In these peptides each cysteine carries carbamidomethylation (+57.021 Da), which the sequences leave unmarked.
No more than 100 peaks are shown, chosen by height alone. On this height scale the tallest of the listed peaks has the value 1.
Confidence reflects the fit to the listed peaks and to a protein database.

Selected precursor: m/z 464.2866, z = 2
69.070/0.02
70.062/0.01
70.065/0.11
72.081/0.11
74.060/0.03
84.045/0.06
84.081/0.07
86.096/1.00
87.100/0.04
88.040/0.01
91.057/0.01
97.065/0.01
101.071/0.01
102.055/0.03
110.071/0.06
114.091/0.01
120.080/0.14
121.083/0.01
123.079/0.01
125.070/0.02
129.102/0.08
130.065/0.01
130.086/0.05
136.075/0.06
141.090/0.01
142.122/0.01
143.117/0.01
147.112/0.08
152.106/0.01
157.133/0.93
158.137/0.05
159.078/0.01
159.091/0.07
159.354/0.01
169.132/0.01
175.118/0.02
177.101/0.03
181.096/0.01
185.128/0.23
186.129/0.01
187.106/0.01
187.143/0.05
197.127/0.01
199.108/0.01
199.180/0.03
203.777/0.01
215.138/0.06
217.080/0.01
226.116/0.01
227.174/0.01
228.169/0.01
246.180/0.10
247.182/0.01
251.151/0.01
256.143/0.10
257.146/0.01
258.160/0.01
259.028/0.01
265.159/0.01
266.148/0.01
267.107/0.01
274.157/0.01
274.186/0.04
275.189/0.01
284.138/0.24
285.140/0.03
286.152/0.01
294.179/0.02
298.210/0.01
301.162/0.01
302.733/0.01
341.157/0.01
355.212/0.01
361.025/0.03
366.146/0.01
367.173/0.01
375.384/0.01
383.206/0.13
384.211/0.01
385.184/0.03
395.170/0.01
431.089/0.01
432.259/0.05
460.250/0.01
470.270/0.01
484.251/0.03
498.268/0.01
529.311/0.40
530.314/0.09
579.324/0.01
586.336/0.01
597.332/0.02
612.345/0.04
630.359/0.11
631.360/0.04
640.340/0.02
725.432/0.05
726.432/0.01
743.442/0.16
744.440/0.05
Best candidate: AILTPWVK
Confidence in the match: very strong, 99%
Mods: none | Molecular formula: C46H74N10O10 | Theoretical neutral mass: 926.5589 Da | Error: -0.3 ppm | Bond coverage: 6 of 7 | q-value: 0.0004 | Protein match: Eukaryotic translation initiation factor 3 subunit A (MEDL_7714, A0A8S3QB53) | Residues: 144-151 | Species: Mytilus edulis
Peaks accounted for: 147.11 (y1 +K) | 246.18 (y2 +V) | 432.26 (y3 +W) | 529.31 (y4 +P) | 265.16 (y4++) | 630.36 (y5 +T) | 743.44 (y6 +L) | 185.13 (b2 +AI) | 298.21 (b3 +L) | 129.10 (y1-H2O) | 130.09 (y1-NH3) | 228.17 (y2-H2O) | 612.35 (y5-H2O) | 725.43 (y6-H2O) | 157.13 (a2) | 181.10 (int. TP-H2O) | 187.14 (int. LT-CO) | 197.13 (int. LT-H2O) | 199.11 (int. TP) | 199.18 (int. IL-CO) | 215.14 (int. LT) | 227.17 (int. IL) | 256.14 (int. PW-CO) | 258.16 (int. WV-CO) | 284.14 (int. PW) | 286.15 (int. WV) | 367.17 (int. TPW-H2O) | 383.21 (int. PWV) | 385.18 (int. TPW) | 484.25 (int. TPWV) | 498.27 (int. LTPW) | 70.07 (P immonium) | 72.08 (V immonium) | 74.06 (T immonium) | 84.08 (K-NH3 immonium) | 86.10 (L/I immonium) | 159.09 (W immonium) | 87.10 (L/I immonium iso1) | 158.14 (a2 iso1) | 186.13 (b2 iso1) | 247.18 (y2 iso1) | 257.15 (int. PW-CO iso1) | 285.14 (int. PW iso1) | 384.21 (int. PWV iso1) | 530.31 (y4 iso1) | 631.36 (y5 iso1) | 726.43 (y6-H2O iso1) | 744.44 (y6 iso1)

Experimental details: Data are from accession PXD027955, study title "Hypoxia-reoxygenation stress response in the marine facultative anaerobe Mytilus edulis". Origin (species): Mytilus edulis. Sample conditions: material: digestive gland mitochondria; extract: phosphoprotein enrichment; treatment: normoxic control. The peptides come from proteins digested with trypsin. These spectra were measured on Q Exactive.